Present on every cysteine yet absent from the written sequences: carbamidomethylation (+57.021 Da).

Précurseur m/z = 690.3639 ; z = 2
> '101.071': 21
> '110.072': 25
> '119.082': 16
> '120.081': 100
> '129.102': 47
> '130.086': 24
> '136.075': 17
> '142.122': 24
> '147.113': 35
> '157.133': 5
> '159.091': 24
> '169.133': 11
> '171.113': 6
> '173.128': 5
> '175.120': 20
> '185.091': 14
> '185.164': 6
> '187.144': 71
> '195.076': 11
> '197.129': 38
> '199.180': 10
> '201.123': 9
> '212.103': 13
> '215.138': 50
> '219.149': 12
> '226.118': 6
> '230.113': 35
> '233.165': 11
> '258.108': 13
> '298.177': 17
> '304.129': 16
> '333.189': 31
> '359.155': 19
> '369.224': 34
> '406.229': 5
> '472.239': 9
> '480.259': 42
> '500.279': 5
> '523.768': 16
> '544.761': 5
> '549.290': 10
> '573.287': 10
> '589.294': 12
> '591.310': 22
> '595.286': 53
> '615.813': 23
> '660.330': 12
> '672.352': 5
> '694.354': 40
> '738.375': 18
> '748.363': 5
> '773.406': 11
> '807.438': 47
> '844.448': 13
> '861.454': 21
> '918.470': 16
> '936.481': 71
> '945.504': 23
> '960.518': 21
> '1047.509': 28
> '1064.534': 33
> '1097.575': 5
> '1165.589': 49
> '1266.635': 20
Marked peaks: y1 (147.113), y2 (333.189), y3 (480.259), y4 (595.286), y5 (694.354), y6 (807.438), y7 (936.481), y8 (1064.534), y9 (1165.589), y10 (1266.635), b2 (215.138), b5 (573.287), y1-H2O (129.102), y1-NH3 (130.086), y7-H2O (918.470), y8-NH3 (1047.509), y8-H2O++ (523.768), b2-H2O (197.129), b3-H2O (298.177), a2 (187.144), int. TQ-H2O (212.103), int. TQ (230.113), int. QE (258.108), int. TQE (359.155), int. TQEL (472.239), immonium Q (101.071), immonium F (120.081), immonium W (159.091)
Putative IDs:
1) ITTQELVDFWK 0.99
Molecular formula: C65H98N14O19
Mass error: -0.0 ppm
Intensity explained: 67%
Source protein: Motile sperm domain-containing protein 2 (A0A7M6UF45)
Location: 376-386
Taxon: Nasonia vitripennis

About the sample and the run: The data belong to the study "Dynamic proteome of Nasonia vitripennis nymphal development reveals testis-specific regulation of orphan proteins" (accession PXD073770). The material is from Nasonia vitripennis. Proteins were proteolysed with trypsin. Instrument used: Q Exactive HF.